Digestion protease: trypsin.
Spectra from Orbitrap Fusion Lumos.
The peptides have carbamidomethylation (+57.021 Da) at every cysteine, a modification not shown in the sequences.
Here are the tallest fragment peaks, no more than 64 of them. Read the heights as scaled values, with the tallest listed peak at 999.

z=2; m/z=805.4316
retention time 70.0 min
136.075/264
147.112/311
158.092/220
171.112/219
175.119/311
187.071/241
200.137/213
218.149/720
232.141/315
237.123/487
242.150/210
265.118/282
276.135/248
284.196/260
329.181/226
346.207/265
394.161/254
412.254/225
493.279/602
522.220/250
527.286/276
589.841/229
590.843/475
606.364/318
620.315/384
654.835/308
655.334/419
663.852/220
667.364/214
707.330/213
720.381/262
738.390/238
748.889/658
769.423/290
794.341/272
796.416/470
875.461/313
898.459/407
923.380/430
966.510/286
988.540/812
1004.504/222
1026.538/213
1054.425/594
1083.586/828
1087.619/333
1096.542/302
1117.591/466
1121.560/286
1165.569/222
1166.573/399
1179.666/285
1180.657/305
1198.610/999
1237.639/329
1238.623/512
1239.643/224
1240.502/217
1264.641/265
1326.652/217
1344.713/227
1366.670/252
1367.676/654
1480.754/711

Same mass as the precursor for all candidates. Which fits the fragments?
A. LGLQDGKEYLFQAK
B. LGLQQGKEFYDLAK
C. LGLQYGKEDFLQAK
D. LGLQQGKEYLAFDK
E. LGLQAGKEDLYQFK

A. b and y ion matches: 19 for A, 9 for B, 13 for C, 8 for D and 8 for E.

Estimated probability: 99%
Peak annotations: 147.112 (y1), 218.149 (y2), 346.207 (y3), 493.279 (y4), 606.364 (y5), 769.423 (y6), 898.459 (y7), 1083.586 (y9), 1198.610 (y10), 1326.652 (y11), 720.381 (y12^2), 748.889 (y13^2), 171.112 (b2), 284.196 (b3), 412.254 (b4), 527.286 (b5), 1004.504 (b9), 1117.591 (b10), 1264.641 (b11), 200.137 (y2-18), 329.181 (y3-17), 654.835 (y11-18^2), 796.416 (precursor-18^2), 242.150 (int LQ), 276.135 (int FQ), 136.075 (immonium Y), 655.334 (y11-18^2+i)